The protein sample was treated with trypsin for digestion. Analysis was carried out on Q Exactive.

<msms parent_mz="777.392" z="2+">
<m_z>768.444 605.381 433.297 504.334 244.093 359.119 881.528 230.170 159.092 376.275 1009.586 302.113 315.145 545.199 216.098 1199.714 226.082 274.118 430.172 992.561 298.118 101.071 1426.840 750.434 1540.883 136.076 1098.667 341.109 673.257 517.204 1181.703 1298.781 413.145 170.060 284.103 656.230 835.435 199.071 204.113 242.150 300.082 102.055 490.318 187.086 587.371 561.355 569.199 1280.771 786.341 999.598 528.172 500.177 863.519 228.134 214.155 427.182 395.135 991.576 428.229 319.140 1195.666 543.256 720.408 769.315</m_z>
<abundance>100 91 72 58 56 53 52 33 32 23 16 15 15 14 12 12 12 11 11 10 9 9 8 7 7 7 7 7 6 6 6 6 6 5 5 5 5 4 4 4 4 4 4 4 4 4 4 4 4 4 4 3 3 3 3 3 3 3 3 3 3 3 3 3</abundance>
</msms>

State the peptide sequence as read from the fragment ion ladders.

For precursor m/z 777.392 and charge 2+: neutral mass 1552.769 Da.

For the y series, read from the C-terminus and start from water plus a proton (19.018):
y1 376.275: +357.257 = K(+229.16)
y2 433.297: +57.022 = G
y3 504.334: +71.037 = A
y4 605.381: +101.047 = T
y5 768.444: +163.063 = Y
y6 881.528: +113.084 = L/I
y7 1009.586: +128.058 = Q
y8 1195.666: +186.080 = W
From the end of the y ladder to the whole peptide (MH+): 358.11 = unidentified residues

Start at 1.007 (a proton) and follow the b series from the N-terminus:
b2 244.093: +243.086 = a gap that fits D + Q, or E + N, or G + W (order open)
b3 359.119: +115.026 = D
b4 545.199: +186.080 = W
b5 673.257: +128.058 = Q
b6 786.341: +113.084 = L/I

Sequence with mass gaps: [243.086 Da]DWQLYTAGK[TMT6plex]. Each L may be isoleucine.

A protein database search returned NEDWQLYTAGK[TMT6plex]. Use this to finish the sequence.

- NE: calculated 243.086, observed 243.086
The peptide's calculated mass is 1552.772 Da.

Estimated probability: 99%
Labelled peaks:
mz,ion
376.275,y(1)
433.297,y(2)
504.334,y(3)
605.381,y(4)
768.444,y(5)
881.528,y(6)
1009.586,y(7)
1195.666,y(8)
244.093,b(2)
359.119,b(3)
545.199,b(4)
673.257,b(5)
786.341,b(6)
587.371,y(4)-18
750.434,y(5)-18
863.519,y(6)-18
991.576,y(7)-18
992.561,y(7)-17
226.082,b(2)-18
341.109,b(3)-18
528.172,b(4)-17
656.230,b(5)-17
769.315,b(6)-17
216.098,a(2)
517.204,a(4)
214.155,internal-QL-28
242.150,internal-QL
274.118,internal-DW-28
302.113,internal-DW
315.145,internal-WQ
428.229,internal-WQL
430.172,internal-DWQ
543.256,internal-DWQL
101.071,imm(Q)
102.055,imm(E)
136.076,imm(Y)
159.092,imm(W)
230.170,tag ion